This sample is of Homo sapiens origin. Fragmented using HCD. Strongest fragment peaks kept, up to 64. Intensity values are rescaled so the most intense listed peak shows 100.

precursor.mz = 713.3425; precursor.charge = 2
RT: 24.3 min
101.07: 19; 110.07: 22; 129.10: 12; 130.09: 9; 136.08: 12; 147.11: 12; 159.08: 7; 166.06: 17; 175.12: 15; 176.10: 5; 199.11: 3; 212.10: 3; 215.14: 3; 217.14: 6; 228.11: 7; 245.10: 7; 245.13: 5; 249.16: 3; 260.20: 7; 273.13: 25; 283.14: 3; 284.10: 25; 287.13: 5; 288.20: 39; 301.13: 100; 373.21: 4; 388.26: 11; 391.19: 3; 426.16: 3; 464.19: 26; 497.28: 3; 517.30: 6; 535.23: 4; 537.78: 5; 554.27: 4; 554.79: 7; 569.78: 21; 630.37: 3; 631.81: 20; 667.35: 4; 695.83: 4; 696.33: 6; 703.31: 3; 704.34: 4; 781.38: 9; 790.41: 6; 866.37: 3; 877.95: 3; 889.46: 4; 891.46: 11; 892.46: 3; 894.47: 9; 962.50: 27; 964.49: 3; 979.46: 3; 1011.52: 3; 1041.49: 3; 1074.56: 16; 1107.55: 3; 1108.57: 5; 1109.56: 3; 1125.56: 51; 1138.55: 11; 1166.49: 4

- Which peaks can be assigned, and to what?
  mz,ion
147.11,y1 +K
260.20,y2 +L
388.26,y4 +GA
517.30,y5 +E
790.41,y7 +C[Carbamidomethyl]L
891.46,y8 +T
962.50,y9 +A
1125.56,y10 +Y
631.81,y11^2+ +H
301.13,b2 +YH
464.19,b3 +Y
535.23,b4 +A
1166.49,b10
129.10,y1-H2O
130.09,y1-NH3
1107.55,y10-H2O
273.13,a2
704.34,prec-H2O^2+
110.07,Imm-H
136.08,Imm-Y

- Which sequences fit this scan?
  {"YHYATC[Carbamidomethyl]LEGALK": 0.99}

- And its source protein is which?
  Glutamine--fructose-6-phosphate aminotransferase [isomerizing] 1 (GFPT1, Q06210), residues 565 to 576.

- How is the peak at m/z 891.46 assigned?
  The peak at m/z 891.46 belongs to y8, i.e. the last 8 residues (TCLEGALK), charge 1+.

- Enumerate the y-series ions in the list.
  y1, y2, y4, y5, y7, y8, y9, y10 and y11.

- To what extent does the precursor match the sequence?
  That is an error of -3.8 ppm, since the calculated m/z is 713.3452.